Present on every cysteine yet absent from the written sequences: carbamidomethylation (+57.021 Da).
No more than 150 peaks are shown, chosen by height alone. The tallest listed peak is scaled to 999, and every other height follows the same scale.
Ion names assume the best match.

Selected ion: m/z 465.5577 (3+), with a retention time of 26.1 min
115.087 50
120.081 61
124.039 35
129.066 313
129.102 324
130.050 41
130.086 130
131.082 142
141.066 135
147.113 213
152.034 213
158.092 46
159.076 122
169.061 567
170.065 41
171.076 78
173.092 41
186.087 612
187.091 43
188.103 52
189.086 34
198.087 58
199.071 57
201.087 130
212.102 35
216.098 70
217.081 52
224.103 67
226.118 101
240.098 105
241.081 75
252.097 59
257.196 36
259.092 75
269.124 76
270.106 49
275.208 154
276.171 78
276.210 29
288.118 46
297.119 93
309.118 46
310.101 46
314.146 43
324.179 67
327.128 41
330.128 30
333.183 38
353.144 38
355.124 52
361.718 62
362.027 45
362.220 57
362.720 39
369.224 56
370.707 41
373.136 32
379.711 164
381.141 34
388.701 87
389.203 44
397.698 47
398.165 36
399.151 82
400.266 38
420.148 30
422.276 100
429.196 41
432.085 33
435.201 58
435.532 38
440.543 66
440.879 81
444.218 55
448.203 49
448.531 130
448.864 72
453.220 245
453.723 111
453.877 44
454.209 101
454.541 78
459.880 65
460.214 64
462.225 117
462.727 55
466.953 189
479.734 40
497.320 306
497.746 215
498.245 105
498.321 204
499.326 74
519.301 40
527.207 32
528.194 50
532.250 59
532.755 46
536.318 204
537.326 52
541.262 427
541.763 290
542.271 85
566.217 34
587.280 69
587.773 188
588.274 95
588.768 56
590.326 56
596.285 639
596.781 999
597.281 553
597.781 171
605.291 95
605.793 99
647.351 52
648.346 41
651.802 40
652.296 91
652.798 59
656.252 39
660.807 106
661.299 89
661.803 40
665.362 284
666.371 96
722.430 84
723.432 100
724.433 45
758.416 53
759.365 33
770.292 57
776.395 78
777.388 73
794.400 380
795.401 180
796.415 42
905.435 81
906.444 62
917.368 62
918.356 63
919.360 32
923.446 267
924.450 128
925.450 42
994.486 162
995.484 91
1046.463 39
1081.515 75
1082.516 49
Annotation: 120.081: F immonium, 129.102: y1-H2O, 130.086: y1-NH3, 131.082: int(SA-CO), 141.066: int(SA-H2O), 147.113: y1, 158.092: a2, 159.076: int(SA), 169.061: b2-NH3, 170.065: b2-NH3 iso1, 173.092: int(AE-CO), 186.087: b2, 187.091: b2 iso1, 188.103: int(QS-CO), 198.087: int(QS-H2O), 201.087: int(AE), 216.098: int(QS), 241.081: int(EE-H2O), 257.196: y2-H2O, 259.092: int(EE), 270.106: int(SAE-H2O), 275.208: y2, 276.171: int(FK), 276.210: y2 iso1, 288.118: int(SAE), 297.119: b3-NH3, 314.146: b3, 324.179: y5-H2O²⁺, 330.128: int(AEE), 333.183: y5²⁺, 355.124: int(EEN-H2O), 373.136: int(EEN), 388.701: y6-H2O²⁺, 389.203: y6-H2O²⁺ iso1, 422.276: y3, 453.220: y7-H2O²⁺, 453.723: y7-H2O²⁺ iso1, 454.209: b5-H2O, 459.880: precursor-NH3³⁺, 460.214: precursor-NH3³⁺ iso1, 462.225: y7²⁺, 462.727: y7²⁺ iso1, 497.746: y8²⁺, 498.245: y8²⁺ iso1, 536.318: y4, 537.326: y4 iso1, 541.262: y9²⁺, 541.763: y9²⁺ iso1, 596.285: y10-H2O²⁺, 596.781: y10-NH3²⁺, 597.281: y10-NH3²⁺ iso1, 597.781: y10-NH3²⁺ iso2, 605.291: y10²⁺, 605.793: y10²⁺ iso1, 647.351: y5-H2O, 660.807: y11-NH3²⁺, 665.362: y5, 666.371: y5 iso1, 776.395: y6-H2O, 794.400: y6, 795.401: y6 iso1, 905.435: y7-H2O, 906.444: y7-H2O iso1, 923.446: y7, 924.450: y7 iso1, 925.450: y7 iso2, 994.486: y8, 995.484: y8 iso1, 1081.515: y9, 1082.516: y9 iso1
Proposed peptides: {"GQQSAEEENFKK": "99%"}
Elemental formula: C58H91N17O23
Monoisotopic mass: 1393.6474 Da
Error: +2.8 ppm
Explained intensity: 65%
Backbone bonds with an ion: 10 of 11
Protein's organism: Homo sapiens

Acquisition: Sample species: Homo sapiens. Digest: trypsin. Fragmentation | HCD.